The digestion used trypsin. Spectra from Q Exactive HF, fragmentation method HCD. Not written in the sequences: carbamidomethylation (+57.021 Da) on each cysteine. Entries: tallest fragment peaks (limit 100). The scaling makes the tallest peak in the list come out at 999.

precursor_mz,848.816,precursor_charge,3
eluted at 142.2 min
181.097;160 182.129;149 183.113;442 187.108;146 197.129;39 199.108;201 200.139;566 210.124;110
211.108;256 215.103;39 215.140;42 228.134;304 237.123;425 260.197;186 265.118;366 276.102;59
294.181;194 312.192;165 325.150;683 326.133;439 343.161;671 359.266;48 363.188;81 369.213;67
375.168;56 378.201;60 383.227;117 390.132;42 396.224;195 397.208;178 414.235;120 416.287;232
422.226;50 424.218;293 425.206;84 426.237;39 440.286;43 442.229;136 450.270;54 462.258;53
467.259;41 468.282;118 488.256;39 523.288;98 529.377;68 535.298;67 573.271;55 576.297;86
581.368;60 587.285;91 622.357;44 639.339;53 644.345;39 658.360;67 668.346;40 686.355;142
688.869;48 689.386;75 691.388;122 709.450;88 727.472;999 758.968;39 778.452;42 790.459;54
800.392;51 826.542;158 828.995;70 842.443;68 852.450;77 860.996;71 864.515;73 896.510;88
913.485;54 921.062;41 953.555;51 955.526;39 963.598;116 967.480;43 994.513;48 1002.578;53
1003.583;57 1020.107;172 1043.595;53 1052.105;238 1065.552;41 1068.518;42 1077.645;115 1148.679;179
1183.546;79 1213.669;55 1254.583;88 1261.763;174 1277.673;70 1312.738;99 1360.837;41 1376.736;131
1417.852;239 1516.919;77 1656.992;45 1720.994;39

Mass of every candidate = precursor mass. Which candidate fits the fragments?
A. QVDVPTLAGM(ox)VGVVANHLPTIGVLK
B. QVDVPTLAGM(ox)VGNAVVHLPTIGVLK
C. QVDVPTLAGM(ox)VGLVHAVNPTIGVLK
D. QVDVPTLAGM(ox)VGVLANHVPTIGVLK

Answer: D

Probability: 99%
Labelled peaks: y2 260.197, y3 359.266, y4 416.287, y5 529.377, y7 727.472, y8 826.542, y9 963.598, y10 1077.645, y11 1148.679, y12 1261.763, y13 1360.837, y14 1417.852, y15 1516.919, y15^2 758.968, y17 1720.994, y17^2 860.996, y18^2 896.510, y20^2 1003.583, y21^2 1052.105, b2 228.134, b3 343.161, b4 442.229, y17-CH4SO^2 828.995, y18-CH4SO^2 864.515, y21-CH4SO^2 1020.107, y21-NH3^2 1043.595, b2-H2O 210.124, b2-NH3 211.108, b3-H2O 325.150, b3-NH3 326.133, b4-H2O 424.218, b4-NH3 425.206, a2 200.139, a4 414.235, internal PT-H2O 181.097, internal VD-CO 187.108, internal VP 197.129, internal PT 199.108, internal VD 215.103, internal TL 215.140, internal AGM(ox) 276.102, internal PTL-H2O 294.181, internal PTL 312.192, internal PTIG 369.213, internal AGM(ox)V 375.168, internal PTLA 383.227, internal PTIGV 468.282, internal PTIGVL 581.368, internal PTLAGM(ox) 587.285